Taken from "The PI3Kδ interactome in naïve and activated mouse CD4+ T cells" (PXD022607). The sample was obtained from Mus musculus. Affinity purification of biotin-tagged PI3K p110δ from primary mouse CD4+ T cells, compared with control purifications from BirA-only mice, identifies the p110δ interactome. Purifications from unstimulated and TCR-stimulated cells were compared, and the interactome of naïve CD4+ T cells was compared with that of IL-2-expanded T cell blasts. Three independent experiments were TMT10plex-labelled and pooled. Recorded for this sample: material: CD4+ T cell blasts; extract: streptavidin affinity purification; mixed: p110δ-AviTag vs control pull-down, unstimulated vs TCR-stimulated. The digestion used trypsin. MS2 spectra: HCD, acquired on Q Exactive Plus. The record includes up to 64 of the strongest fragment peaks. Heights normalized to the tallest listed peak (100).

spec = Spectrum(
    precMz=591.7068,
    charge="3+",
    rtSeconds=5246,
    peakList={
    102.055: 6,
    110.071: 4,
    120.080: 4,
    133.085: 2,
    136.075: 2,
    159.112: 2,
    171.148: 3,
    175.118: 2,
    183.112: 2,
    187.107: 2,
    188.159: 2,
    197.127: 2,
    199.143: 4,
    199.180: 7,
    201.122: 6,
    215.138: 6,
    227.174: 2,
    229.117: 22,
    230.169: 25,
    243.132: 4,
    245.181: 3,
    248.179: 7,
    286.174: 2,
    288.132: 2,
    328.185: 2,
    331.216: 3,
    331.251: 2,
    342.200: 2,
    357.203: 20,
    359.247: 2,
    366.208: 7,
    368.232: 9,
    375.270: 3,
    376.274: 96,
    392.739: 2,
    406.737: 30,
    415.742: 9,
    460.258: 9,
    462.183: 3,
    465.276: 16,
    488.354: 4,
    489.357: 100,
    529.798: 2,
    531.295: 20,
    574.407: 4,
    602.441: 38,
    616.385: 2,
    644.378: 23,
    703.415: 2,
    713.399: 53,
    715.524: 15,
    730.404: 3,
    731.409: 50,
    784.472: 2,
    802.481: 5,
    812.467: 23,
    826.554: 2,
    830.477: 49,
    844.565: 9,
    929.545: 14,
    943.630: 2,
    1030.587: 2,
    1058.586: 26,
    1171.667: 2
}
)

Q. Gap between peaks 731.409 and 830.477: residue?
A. Difference 99.068, in line with valine (V) (residue mass 99.068).

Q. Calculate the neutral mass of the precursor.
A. 1772.099 Da, where the mass equals 3 times (m/z − 1.00728).

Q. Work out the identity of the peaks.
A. 102.055: immonium E, 159.112: int SV-28, 171.148: int VV-28, 183.112: int LS-18, 187.107: int SV, 199.143: int VV, 199.180: int LL-28, 201.122: int LS, 215.138: int EL-28, 227.174: int LL, 229.117: int VE, 230.169: whole tag, 243.132: int EL, 245.181: y2^2, 286.174: int SVV, 328.185: int VVE, 331.216: b1, 342.200: int VEL, 359.247: y1-17, 376.274: y1, 460.258: b2, 489.357: y2, 531.295: b3, 602.441: y3, 616.385: a4, 644.378: b4, 703.415: a5, 713.399: b5-18, 715.524: y4, 731.409: b5, 802.481: a6, 812.467: b6-18, 826.554: y5-18, 830.477: b6, 844.565: y5, 929.545: b7, 943.630: y6, 1030.587: a8, 1058.586: b8, 1171.667: b9

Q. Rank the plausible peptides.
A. (tmt)-TEALSVVELLLK(tmt), confident, 99%